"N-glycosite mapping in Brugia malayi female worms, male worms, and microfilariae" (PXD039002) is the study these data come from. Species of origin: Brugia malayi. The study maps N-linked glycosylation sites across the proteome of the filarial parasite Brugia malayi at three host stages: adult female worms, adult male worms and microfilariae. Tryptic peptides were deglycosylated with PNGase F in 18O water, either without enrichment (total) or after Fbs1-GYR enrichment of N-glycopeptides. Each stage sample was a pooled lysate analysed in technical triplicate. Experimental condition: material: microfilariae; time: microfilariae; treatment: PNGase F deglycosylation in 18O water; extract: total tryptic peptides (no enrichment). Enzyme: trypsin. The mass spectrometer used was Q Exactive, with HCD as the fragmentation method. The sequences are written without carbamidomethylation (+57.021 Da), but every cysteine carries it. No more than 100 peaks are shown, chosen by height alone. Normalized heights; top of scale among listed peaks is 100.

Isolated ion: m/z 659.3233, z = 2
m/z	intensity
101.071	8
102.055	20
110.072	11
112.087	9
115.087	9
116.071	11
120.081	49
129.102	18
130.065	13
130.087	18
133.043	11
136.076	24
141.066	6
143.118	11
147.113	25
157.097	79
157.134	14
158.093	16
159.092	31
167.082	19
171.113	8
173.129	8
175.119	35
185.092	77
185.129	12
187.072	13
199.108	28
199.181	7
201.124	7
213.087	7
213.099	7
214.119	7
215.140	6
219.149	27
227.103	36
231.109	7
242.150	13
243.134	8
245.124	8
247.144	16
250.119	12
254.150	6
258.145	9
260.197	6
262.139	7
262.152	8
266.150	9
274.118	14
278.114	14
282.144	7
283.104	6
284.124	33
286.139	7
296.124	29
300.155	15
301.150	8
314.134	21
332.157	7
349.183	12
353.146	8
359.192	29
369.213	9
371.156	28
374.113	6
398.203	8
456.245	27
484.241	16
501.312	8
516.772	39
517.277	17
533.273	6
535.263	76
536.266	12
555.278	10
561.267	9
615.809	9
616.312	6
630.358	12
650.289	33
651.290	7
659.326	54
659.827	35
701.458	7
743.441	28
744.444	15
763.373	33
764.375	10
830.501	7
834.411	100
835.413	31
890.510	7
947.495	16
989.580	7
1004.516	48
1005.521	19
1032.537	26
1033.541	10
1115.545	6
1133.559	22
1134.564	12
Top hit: SPEGIAIDWSSR
Match probability: 99%
Chemical formula: C57H88N16O20 | Theoretical neutral mass: 1316.6361 Da | Error: -3.1 ppm | Explained intensity: 65% | Bond coverage: 11 of 11 | From protein: BMA-NID-1, isoform d (bma-nid-1, A0A0J9XW05) | Neutral mass: 1316.632 Da | Order taken from the database: none
Matched peaks: y7+ (834.41), a2+ (157.10), b2+ (185.09), y4+ (535.26), prec++ (659.33), y9+ (1004.52), int PE (227.10), y1+ (175.12), prec++ isotope (659.83), int PEG (284.12), y5+ (650.29), y6+ (763.37), imm W (159.09), y7+ isotope (835.41), b3-H2O+ (296.12), int PE-CO (199.11), b4+ (371.16), a5+ (456.25), y10+ (1133.56), b3+ (314.13), imm E (102.06), b2-H2O+ (167.08), y9+ isotope (1005.52), y8+ (947.50), b5+ (484.24), y1-NH3+ (158.09), int EGI (300.16), int IA-CO (157.13), int WS (274.12), int GIA (242.15), int EG (187.07), y10+ isotope (1134.56), int IA (185.13), y4+ isotope (536.27), y3+ (349.18), int GI-CO (143.12), y6+ isotope (764.38), b6+ (555.28), y11++ (615.81), imm R-NH3 (112.09), b4-H2O+ (353.15), y2-NH3+ (245.12), int GI (171.11), y2+ (262.15), y3-NH3+ (332.16), y5+ isotope (651.29), int EGI-H2O (282.14), a3+ (286.14), y11++ isotope (616.31), y10-H2O+ (1115.55)